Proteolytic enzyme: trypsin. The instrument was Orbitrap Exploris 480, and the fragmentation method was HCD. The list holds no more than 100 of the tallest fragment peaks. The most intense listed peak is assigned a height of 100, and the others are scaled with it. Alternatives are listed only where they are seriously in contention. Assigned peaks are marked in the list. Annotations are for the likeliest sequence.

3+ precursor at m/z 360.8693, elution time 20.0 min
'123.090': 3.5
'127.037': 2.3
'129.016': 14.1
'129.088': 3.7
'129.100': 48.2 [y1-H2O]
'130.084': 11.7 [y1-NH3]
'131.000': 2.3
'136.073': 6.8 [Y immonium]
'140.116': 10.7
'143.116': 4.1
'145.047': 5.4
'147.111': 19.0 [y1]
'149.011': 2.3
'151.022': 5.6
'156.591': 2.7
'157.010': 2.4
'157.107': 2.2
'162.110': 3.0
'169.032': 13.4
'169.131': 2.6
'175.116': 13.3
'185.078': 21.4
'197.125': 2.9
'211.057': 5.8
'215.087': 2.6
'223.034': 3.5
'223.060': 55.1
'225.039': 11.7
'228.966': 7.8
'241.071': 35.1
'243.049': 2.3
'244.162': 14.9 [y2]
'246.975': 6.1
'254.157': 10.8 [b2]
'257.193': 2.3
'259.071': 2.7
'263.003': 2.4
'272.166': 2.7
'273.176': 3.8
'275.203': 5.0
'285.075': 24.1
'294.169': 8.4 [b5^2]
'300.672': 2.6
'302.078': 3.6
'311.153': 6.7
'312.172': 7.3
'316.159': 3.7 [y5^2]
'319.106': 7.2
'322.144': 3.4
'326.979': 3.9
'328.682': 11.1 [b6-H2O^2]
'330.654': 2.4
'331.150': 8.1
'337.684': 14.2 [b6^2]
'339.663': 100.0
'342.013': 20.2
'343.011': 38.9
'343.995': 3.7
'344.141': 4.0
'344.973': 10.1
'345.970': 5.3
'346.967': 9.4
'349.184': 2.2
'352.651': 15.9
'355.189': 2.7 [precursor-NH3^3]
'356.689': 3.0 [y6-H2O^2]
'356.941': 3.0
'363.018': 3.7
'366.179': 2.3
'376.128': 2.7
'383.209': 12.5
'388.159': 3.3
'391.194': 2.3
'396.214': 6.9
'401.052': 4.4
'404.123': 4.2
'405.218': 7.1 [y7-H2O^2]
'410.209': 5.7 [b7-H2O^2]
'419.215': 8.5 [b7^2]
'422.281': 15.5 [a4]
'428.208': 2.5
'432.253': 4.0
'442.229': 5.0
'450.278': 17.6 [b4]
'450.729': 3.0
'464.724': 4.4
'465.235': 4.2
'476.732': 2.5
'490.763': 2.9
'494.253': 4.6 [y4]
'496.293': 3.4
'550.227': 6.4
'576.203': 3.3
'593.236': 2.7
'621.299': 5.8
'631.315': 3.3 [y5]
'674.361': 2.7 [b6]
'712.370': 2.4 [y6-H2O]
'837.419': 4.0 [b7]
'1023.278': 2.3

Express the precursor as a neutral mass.
The expression (m/z − 1.00728) × 3 evaluates to 1079.586 Da.

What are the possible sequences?
1. RPPVHSYPK, 99%

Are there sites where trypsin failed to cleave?
Count: 0.

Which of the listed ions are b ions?
b2, b4, b5, b6 and b7.